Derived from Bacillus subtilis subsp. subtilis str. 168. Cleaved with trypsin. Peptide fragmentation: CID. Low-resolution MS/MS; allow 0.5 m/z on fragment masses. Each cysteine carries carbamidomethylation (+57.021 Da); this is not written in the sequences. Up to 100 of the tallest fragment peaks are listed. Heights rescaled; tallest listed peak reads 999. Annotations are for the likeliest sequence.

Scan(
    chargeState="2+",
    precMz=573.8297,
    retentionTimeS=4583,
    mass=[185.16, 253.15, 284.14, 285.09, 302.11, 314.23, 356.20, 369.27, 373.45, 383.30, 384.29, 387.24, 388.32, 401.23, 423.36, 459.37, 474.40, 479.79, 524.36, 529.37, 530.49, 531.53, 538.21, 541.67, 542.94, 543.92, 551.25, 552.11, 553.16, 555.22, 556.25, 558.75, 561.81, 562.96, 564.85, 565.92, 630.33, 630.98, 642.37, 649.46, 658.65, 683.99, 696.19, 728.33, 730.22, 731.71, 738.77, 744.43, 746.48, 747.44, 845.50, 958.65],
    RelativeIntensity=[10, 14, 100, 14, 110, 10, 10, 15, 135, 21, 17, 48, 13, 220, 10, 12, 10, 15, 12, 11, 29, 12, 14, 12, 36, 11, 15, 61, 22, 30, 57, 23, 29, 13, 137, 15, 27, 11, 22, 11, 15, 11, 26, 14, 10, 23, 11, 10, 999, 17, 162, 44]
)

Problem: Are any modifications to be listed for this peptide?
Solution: No, there is none to report.

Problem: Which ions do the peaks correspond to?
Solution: y7 746.48 | y8 845.50 | y9 958.65 | b3 302.11 | b4 401.23 | b6 555.22 | b3-H2O 284.14 | b4-H2O 383.30 | a4 or y7 2+ 373.45 | precursor-H2O 2+ 564.85 | y7 M+1 747.44

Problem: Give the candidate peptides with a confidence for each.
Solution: TSIVPGNFIAK - almost certain

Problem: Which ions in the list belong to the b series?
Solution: b3, b4 and b6.

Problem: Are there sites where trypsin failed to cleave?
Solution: No missed sites.

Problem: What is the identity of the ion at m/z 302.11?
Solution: For m/z 302.11, the assignment is b3: the first 3 residues (TSI), charge 1+.